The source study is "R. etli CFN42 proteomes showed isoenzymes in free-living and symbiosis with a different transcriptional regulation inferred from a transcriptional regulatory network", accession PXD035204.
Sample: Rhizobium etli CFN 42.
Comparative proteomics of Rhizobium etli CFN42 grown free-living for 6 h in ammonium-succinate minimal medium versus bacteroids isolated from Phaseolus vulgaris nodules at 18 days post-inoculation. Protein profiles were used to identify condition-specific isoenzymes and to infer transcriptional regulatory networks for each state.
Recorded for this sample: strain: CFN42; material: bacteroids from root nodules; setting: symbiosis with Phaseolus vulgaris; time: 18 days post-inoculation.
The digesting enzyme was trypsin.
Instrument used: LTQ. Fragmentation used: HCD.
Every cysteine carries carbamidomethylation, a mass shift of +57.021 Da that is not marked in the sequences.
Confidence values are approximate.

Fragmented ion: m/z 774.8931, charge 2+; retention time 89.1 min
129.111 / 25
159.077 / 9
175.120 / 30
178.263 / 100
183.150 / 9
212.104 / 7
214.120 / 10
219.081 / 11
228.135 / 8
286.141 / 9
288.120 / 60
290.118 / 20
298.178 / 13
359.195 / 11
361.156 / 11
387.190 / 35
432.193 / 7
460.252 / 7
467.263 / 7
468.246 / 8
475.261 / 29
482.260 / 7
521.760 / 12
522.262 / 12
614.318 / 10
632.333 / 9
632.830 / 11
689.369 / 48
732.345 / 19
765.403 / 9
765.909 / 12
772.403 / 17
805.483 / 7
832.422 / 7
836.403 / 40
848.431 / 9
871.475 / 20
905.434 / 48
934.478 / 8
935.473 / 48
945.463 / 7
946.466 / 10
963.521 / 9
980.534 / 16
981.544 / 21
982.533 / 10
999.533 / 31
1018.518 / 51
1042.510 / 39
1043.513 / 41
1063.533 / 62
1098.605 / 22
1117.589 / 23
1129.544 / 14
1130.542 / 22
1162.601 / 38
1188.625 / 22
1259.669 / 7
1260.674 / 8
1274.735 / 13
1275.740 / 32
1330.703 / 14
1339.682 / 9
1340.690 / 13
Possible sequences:
- AM(ox)AAAVLGTTADDVAR [0.99]
Molecular formula: C63H109N19O24S; Error: +6.6 ppm; Matched intensity: 20%; Bonds covered: 8 of 15; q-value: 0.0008; Protein: Hypothetical conserved protein (RHE_CH02382, Q2K7M4); Position in protein: 557-572; Precursor neutral mass: 1547.772 Da; Residues whose order the peaks leave open: A1-M2, G8-D12, D13-A15
Fragment ions:
| m/z | ion |
|---|---|
| 1018.52 | y10 |
| 905.43 | y9 |
| 175.12 | y1 |
| 1117.59 | y11 |
| 1188.63 | y12 |
| 290.12 | b3 |
| 1330.70 | y14 |
| 219.08 | b2 |
| 361.16 | b4 |
| 1260.67 | y13 iso1 |
| 1259.67 | y13 |
| 467.26 | b6-64 |
| 432.19 | b5 |
| 460.25 | y4 |